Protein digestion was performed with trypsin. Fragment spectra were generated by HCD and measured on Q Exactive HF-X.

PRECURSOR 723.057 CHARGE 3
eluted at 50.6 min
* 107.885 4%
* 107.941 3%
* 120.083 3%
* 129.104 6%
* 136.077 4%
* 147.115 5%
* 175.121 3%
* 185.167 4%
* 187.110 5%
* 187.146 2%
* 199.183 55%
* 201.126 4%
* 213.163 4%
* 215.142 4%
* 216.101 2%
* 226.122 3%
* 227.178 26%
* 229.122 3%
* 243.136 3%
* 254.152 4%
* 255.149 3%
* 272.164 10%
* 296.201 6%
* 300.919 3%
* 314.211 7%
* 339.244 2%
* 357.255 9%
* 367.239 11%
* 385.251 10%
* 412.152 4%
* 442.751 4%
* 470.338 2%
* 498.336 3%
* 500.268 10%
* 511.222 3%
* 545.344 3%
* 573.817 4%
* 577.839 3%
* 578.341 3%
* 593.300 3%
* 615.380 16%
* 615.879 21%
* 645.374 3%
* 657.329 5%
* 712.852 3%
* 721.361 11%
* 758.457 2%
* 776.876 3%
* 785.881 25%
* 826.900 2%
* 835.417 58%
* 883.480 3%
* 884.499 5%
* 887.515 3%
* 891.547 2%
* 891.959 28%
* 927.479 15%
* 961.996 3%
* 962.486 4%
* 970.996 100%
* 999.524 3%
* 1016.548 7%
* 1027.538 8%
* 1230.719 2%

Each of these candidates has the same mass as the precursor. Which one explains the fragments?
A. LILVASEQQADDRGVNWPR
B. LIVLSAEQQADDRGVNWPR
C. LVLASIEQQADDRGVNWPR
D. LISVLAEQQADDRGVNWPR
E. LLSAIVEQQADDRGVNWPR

The answer is E. Looking at matched b and y ions, we get 12 for A, 12 for B, 11 for C, 14 for D and 18 for E.

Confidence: 0.99
Peak labels: y1 = 175.121, IV-28 internal = 185.167, a2 = 199.183, LS internal = 201.126, IV internal = 213.163, b2 = 227.178, VE internal = 229.122, LSA-18 internal = 254.152, y2-17 = 255.149, LSA internal = 272.164, b3-18 = 296.201, b3 = 314.211, a4 = 357.255, b4-18 = 367.239, b4 = 385.251, y7(2+) = 442.751, a5 = 470.338, b5 = 498.336, y8(2+) = 500.268, y10(2+) = 593.300, y11(2+) = 657.329, y12-17(2+) = 712.852, y12(2+) = 721.361, y13-18(2+) = 776.876, y13(2+) = 785.881, y14-17(2+) = 826.900, y14(2+) = 835.417, y7 = 884.499, y15(2+) = 891.959, y16(2+) = 927.479, y17-18(2+) = 961.996, y17-17(2+) = 962.486, y17(2+) = 970.996, y8 = 999.524, y18(2+) = 1027.538